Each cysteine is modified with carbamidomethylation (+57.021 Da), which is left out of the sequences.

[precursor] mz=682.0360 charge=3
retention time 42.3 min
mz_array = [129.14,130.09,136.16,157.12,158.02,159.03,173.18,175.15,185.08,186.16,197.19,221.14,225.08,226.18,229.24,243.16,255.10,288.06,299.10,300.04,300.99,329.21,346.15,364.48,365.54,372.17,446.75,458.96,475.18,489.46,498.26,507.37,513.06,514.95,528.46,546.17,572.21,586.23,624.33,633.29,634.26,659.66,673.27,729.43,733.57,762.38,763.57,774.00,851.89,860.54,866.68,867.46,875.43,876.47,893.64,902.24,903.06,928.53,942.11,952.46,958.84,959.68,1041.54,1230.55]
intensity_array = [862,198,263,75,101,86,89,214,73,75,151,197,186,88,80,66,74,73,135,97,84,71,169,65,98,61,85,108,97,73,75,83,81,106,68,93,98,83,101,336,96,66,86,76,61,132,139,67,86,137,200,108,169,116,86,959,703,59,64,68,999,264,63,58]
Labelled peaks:
y1 +R 175.15
y3 +NG 346.15
y4 +E 475.18
y5 +A 546.17
y6 +S 633.29
y7 +E 762.38
y8 +L 875.43
y14++ 774.00
y16++ +AN 866.68
y17++ +A 902.24
y18++ +L 958.84
b5 498.26
b18+++ 624.33
y1-NH3 158.02
y3-NH3 329.21
b2-NH3 225.08
b7-H2O 733.57
b9-NH3++ or b9-H2O++ 446.75
y6 13C 634.26
y8 13C 876.47
Possible peptides:
* KLAANRPGTFLLESAENGR, confident, 99%
PTMs: none; Formula: C88H146N28O28; Intensity explained: 43%; Bond coverage: 11 of 18; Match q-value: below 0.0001; From protein: Anthranilate synthase component 1 (trpE, A0QX93); Residues: 61-79; Protein's organism: Mycolicibacterium smegmatis; Residues whose order the peaks leave open: A4-N5, R6-L11, N17-G18

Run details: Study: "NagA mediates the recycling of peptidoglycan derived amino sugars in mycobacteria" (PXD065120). The biological material was derived from Mycolicibacterium smegmatis. Conditions of this sample: material: whole cells; medium: Middlebrook 7H9; time: mid-exponential phase (OD600 0.8); genotype: wild type. The sample was digested using trypsin. Measured on Orbitrap Fusion. Expect fragment mass errors of up to 0.5 m/z.